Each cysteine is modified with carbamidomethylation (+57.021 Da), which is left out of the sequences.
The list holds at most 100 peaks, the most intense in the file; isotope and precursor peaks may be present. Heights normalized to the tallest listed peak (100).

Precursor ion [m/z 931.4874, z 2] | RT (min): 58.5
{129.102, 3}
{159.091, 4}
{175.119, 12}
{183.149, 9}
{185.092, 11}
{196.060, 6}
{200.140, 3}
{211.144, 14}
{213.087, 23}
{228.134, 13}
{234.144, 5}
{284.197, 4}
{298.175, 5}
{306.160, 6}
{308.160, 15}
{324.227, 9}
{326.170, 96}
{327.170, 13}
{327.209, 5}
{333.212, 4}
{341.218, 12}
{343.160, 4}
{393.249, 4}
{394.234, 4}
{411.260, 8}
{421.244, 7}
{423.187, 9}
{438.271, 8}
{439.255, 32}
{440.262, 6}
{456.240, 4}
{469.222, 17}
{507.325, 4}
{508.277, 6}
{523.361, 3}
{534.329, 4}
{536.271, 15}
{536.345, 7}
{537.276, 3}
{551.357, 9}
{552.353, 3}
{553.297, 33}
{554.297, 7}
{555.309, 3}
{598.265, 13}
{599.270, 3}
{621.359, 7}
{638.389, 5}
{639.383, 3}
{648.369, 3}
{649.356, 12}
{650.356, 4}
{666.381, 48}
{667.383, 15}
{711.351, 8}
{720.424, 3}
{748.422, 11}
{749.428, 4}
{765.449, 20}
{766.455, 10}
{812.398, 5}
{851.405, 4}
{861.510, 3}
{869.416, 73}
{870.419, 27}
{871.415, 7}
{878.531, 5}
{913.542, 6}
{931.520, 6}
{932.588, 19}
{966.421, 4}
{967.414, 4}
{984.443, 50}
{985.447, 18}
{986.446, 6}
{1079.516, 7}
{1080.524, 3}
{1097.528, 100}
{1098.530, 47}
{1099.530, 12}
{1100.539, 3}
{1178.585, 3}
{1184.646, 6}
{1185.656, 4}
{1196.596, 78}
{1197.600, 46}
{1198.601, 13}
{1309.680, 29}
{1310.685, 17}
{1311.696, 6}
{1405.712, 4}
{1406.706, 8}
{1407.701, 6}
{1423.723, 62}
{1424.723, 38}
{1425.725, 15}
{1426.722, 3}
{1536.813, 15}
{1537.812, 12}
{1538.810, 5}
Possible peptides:
1. DPLLNLVLDGTIEYMR 99%
Modifications: none
Calculated monoisotopic mass: 1860.9655 Da
Precursor mass error: -2.8 ppm
Bonds covered: 14 of 15
From protein: U6 snRNA-associated Sm-like protein LSm7 (LSM7, Q9UK45)
Fragment matches: 175.119 = y1; 183.149 = internal-PL-CO; 185.092 = a2; 200.140 = internal-LN-CO; 211.144 = internal-PL; 213.087 = b2; 228.134 = internal-LN; 298.175 = a3; 306.160 = y2; 308.160 = b3-H2O; 324.227 = internal-PLL; 326.170 = b3; 327.170 = b3 M+1; 341.218 = internal-LLN; 411.260 = a4; 421.244 = b4-H2O; 438.271 = internal-PLLN; 439.255 = b4; 440.262 = b4 M+1; 469.222 = y3; 536.271 = b5-NH3; 537.276 = b5-NH3 M+1; 551.357 = internal-PLLNL; 553.297 = b5; 554.297 = b5 M+1; 598.265 = y4; 599.270 = y4 M+1; 638.389 = a6; 648.369 = b6-H2O; 649.356 = b6-NH3; 650.356 = b6-NH3 M+1; 666.381 = b6; 667.383 = b6 M+1; 711.351 = y5; 748.422 = b7-NH3; 749.428 = b7-NH3 M+1; 765.449 = b7; 766.455 = b7 M+1; 812.398 = y6; 851.405 = y7-H2O; 861.510 = b8-NH3; 869.416 = y7; 870.419 = y7 M+1; 871.415 = y7 M+2; 878.531 = b8; 984.443 = y8; 985.447 = y8 M+1; 986.446 = y8 M+2; 1079.516 = y9-H2O; 1080.524 = y9-H2O M+1; 1097.528 = y9; 1098.530 = y9 M+1; 1099.530 = y9 M+2; 1100.539 = y9 M+3; 1178.585 = y10-H2O; 1196.596 = y10; 1197.600 = y10 M+1; 1198.601 = y10 M+2; 1309.680 = y11; 1310.685 = y11 M+1; 1311.696 = y11 M+2; 1405.712 = y12-H2O; 1406.706 = y12-NH3; 1407.701 = y12-NH3 M+1; 1423.723 = y12; 1424.723 = y12 M+1; 1425.725 = y12 M+2; 1426.722 = y12 M+3; 1536.813 = y13; 1537.812 = y13 M+1; 1538.810 = y13 M+2

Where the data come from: This sample is of Homo sapiens origin. Fragment ions were generated by HCD.